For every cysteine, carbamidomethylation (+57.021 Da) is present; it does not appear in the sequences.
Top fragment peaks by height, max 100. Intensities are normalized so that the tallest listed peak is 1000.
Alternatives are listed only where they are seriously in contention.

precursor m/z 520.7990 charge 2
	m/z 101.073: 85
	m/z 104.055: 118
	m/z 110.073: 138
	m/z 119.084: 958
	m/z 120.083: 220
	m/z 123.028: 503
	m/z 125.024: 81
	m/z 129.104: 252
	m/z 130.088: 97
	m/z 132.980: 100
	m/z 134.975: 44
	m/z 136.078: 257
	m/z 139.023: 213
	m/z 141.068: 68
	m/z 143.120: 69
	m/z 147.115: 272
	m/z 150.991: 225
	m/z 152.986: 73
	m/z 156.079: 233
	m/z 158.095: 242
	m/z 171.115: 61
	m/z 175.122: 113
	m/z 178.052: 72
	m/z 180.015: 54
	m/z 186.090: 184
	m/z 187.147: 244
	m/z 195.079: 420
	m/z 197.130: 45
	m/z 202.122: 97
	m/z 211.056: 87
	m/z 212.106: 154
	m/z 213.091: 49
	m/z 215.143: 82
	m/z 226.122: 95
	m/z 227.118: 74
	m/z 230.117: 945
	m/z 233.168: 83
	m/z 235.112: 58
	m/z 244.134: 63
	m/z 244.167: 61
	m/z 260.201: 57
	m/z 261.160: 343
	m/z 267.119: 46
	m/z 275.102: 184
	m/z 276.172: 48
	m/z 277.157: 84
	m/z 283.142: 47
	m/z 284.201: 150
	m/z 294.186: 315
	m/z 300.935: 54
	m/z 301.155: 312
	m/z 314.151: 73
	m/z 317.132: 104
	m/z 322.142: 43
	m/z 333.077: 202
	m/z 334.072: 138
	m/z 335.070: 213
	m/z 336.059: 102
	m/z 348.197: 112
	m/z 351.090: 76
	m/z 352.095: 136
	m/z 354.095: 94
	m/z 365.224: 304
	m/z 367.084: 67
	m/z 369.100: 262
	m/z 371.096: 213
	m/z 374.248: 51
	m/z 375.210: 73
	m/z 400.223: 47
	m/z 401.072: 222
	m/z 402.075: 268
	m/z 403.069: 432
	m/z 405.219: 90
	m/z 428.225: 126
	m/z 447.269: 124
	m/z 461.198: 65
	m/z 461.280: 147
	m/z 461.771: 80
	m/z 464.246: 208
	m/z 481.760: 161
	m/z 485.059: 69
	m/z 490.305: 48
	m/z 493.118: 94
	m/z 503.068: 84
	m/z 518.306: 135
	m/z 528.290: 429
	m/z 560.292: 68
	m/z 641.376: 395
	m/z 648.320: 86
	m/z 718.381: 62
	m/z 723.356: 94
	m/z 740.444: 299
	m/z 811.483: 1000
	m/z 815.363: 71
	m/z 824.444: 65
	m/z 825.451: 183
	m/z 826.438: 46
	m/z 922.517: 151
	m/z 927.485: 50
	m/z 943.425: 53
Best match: TQAVIYAFK (99%)
Modifications: none | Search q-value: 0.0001 | From protein: DNA-binding response regulator (liaR, A0A1D2LZD5) | Protein's organism: Brochothrix thermosphacta | Order not shown by the fragments: T1-Q2
Labelled peaks:
147.115 y1
294.186 y2
365.224 y3
528.290 y4
641.376 y5
740.444 y6
811.483 y7
230.117 b2
301.155 b3
400.223 b4
129.104 y1-H2O
130.088 y1-NH3
276.172 y2-H2O
277.157 y2-NH3
348.197 y3-NH3
922.517 y8-NH3
212.106 b2-H2O
213.091 b2-NH3
283.142 b3-H2O
202.122 a2
284.201 internal AVI
447.269 internal AVIY
101.073 Imm-Q
120.083 Imm-F
136.078 Imm-Y

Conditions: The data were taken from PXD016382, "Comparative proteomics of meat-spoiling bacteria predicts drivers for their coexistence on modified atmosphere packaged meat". Conditions of this sample: material: bacterial cells; medium: meat simulation medium; time: exponential growth phase. Proteolytic enzyme: trypsin. Run on Q Exactive HF-X, fragmented with HCD.